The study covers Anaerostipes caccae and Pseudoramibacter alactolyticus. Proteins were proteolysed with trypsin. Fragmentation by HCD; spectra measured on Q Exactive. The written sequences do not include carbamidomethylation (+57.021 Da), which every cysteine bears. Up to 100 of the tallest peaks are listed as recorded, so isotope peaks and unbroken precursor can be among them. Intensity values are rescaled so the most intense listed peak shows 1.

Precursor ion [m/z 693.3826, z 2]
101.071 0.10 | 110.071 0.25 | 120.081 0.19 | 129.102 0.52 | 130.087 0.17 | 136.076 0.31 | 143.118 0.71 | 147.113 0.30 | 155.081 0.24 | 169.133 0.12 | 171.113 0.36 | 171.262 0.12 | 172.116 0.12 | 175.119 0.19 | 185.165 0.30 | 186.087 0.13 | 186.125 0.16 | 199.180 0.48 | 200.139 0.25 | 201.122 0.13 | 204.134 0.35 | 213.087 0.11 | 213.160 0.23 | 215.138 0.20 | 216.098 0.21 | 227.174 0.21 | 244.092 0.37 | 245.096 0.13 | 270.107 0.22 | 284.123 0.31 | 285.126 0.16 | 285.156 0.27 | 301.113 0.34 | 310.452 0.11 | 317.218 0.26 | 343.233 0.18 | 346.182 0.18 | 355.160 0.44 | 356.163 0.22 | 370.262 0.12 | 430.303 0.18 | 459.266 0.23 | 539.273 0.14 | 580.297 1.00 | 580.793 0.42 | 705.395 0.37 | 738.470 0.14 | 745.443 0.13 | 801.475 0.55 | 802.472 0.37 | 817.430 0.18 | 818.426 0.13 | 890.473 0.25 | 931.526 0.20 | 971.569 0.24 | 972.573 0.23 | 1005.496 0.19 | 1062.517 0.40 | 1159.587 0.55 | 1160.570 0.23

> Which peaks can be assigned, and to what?
  101.071 Imm-Q
  120.081 Imm-F
  175.119 y1
  199.180 a2
  227.174 b2
  270.107 PGD internal
  285.156 ING internal
  301.113 DGQ internal
  346.182 y3
  459.266 y4
  580.297 y11++
  580.793 y11++ iso1
  705.395 y6
  890.473 y8
  1005.496 y9
  1062.517 y10
  1159.587 y11

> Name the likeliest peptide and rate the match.
LLPGDGQFVINGR
ID confidence: very high, 99%
Also possible: none in contention